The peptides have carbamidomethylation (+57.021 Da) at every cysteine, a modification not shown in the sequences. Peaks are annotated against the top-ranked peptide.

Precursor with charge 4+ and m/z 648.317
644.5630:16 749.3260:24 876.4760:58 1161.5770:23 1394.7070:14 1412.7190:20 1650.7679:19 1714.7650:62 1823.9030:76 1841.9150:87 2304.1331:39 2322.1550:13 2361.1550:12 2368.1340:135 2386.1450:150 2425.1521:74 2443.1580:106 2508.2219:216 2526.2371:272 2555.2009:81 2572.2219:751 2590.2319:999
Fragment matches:
876.4760 → y_6
1412.7190 → y_10
1841.9150 → y_14
2386.1450 → y_19
2443.1580 → y_20 +G
749.3260 → b_7
1714.7650 → b_15
1394.7070 → y_10-H2O
1823.9030 → y_14-H2O
2322.1550 → y_19-CH4SO
2368.1340 → y_19-H2O
2425.1521 → y_20-H2O
1650.7679 → b_15-CH4SO
2590.2319 → precursor
Rank 1: FGPGKM[Oxidation]DSRGEHRQDRRERPY, probability 0.90
PTMs: oxidation on M6
Share of listed intensity explained: 57%
Bonds covered: 5 of 20
Observed mass: 2589.239 Da
Stretches of unproven order: P3-D7, S8-E11, H12-D15, R16-Y21

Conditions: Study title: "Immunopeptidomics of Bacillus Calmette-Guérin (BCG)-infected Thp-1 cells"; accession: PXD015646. Sample conditions: organism: Homo sapiens infected with Mycobacterium bovis BCG; strain: THP-1; material: macrophage-like cells (PMA-differentiated); treatment: infection with BCG-GFP; extract: HLA class I-bound peptides (W6/32 immunoprecipitation); fraction: pooled odd HPLC fractions. Undigested sample; no protease applied. Data acquired on Orbitrap Fusion Lumos.